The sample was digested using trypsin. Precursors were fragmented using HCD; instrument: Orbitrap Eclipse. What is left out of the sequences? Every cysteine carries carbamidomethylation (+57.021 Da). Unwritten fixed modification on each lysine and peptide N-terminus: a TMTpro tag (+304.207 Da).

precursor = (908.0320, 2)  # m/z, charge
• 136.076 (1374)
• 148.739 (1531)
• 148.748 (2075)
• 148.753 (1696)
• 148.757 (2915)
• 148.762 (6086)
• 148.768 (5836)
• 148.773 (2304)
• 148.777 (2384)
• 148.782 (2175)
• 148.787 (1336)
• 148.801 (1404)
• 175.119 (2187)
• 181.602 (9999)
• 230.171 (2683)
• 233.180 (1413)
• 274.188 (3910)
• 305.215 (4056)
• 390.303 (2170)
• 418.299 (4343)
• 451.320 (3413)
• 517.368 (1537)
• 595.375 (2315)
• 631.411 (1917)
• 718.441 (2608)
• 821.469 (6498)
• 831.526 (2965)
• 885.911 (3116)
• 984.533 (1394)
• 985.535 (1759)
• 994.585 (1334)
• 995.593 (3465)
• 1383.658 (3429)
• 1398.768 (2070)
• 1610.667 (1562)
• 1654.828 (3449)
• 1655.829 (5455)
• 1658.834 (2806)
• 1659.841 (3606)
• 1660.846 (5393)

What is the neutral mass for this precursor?
1814.049 Da [(m/z − 1.00728) × 2].

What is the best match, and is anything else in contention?
LVNSLYPEGSK (prob. 99%)

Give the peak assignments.
* 821.469 = y5
* 418.299 = b1
* 305.215 = cleaved tag
* 451.320 = y1
* 831.526 = b5
* 718.441 = b4
* 595.375 = y3
* 390.303 = a1
* 631.411 = b3
* 517.368 = b2
* 984.533 = y6
* 136.076 = immonium Y
* 994.585 = b6

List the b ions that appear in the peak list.
b1, b2, b3, b4, b5 and b6.

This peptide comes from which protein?
Transgelin (Tagln, P37804), residues 65 to 75.